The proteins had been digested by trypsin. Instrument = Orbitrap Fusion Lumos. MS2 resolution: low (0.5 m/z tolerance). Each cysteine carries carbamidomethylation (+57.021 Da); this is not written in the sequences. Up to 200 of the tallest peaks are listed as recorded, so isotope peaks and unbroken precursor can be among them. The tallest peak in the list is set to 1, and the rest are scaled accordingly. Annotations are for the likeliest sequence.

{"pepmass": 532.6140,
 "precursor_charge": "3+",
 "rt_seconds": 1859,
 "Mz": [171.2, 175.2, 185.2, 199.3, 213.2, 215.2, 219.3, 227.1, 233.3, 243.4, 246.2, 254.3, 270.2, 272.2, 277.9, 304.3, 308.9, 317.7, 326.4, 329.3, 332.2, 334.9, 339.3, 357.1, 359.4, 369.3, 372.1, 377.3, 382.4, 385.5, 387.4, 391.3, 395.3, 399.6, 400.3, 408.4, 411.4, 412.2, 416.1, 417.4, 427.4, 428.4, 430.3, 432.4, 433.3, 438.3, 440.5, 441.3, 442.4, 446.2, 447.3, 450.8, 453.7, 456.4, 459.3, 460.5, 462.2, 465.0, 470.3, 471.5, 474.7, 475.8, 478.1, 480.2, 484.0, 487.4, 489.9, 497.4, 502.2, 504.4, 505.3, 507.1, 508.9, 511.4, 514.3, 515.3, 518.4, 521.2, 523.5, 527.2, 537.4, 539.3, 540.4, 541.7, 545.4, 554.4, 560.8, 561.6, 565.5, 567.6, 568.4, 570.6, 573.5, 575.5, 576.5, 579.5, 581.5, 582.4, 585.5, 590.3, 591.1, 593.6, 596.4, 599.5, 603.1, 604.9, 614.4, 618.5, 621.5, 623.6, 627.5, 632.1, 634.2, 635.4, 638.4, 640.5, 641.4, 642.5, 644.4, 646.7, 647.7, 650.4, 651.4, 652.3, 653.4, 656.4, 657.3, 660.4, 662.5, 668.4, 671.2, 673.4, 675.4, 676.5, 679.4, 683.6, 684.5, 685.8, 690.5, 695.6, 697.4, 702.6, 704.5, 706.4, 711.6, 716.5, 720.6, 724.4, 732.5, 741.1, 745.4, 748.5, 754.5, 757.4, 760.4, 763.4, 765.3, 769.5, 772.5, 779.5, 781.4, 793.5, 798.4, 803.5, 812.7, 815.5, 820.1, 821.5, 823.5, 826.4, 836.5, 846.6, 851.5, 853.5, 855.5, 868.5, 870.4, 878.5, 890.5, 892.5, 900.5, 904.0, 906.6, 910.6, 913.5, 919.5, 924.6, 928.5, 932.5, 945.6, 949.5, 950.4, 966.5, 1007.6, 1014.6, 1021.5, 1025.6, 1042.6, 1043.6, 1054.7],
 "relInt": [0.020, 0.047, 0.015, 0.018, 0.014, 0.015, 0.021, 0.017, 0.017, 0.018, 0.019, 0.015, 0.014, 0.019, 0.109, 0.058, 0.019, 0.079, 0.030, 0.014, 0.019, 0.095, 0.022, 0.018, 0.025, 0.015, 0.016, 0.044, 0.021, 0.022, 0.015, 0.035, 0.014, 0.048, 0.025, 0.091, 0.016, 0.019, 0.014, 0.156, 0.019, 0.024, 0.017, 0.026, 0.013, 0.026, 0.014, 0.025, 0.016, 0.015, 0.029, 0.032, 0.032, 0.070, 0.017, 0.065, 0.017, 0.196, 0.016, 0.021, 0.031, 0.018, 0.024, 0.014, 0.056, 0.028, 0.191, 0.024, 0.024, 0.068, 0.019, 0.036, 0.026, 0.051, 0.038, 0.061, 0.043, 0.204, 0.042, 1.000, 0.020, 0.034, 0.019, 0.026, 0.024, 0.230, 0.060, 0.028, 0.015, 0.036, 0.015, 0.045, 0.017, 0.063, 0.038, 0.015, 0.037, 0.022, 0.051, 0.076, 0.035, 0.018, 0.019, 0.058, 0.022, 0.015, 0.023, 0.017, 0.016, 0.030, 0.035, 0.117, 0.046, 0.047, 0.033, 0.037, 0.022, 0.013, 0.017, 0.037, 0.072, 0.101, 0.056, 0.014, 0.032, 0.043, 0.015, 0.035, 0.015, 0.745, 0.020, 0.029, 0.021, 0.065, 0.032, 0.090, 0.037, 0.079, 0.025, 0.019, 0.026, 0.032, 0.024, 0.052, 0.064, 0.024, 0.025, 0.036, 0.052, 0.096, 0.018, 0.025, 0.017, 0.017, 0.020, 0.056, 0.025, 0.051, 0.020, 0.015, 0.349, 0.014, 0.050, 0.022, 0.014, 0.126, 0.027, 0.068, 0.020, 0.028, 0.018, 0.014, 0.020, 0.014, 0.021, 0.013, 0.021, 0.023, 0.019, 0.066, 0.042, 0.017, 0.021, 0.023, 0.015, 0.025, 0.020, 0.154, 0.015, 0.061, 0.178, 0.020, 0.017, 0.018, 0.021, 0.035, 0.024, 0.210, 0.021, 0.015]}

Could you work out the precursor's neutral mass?
Result 1594.820 Da; calc: (m/z − 1.00728) × 3.

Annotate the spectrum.
175.2 → y1
417.4 → y3
554.4 → y4
277.9 → y4++
815.5 → y6
408.4 → y6++
489.9 → y12+++
781.4 → b7
1042.6 → b9
334.9 → b6++ or y5++
465.0 → y7++ or b8++
650.4 → y5-H2O or b6-H2O
668.4 → y5 or b6
928.5 → y7 or b8

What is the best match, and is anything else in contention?
ELRGPDLFNHLER
Assignment confidence: 99%

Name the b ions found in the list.
b7 and b9.

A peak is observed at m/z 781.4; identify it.
For m/z 781.4, the assignment is b7: the first 7 residues (ELRGPDL), charge 1+.

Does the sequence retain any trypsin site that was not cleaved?
The number of missed sites is 1: after R3.